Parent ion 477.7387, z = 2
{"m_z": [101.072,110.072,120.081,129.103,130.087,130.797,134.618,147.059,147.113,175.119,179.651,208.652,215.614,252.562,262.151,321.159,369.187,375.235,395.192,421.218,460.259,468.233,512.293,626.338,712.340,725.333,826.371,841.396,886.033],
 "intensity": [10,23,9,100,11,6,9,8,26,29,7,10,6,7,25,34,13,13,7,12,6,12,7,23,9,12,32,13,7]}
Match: KTEQFC[Propionamide]K, probable, 90%
PTMs: propionamide on C6 | Error: -1.3 ppm | Matched intensity: 51%
Peak annotations:
- 101.072: immonium Q
- 120.081: immonium F
- 129.103: y1-H2O+
- 130.087: y1-NH3+
- 147.113: y1+
- 321.159: y2+
- 468.233: y3+
- 725.333: y5+
- 826.371: y6+

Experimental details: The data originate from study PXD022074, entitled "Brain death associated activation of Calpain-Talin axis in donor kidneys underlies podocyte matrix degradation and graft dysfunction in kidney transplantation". The sample was sourced from Homo sapiens. Sample conditions: run type: fraction series; material: kidney cortex biopsy, pooled; fraction: gel slice 11. Enzyme used for proteolysis: trypsin. MS/MS acquired on Q Exactive HF.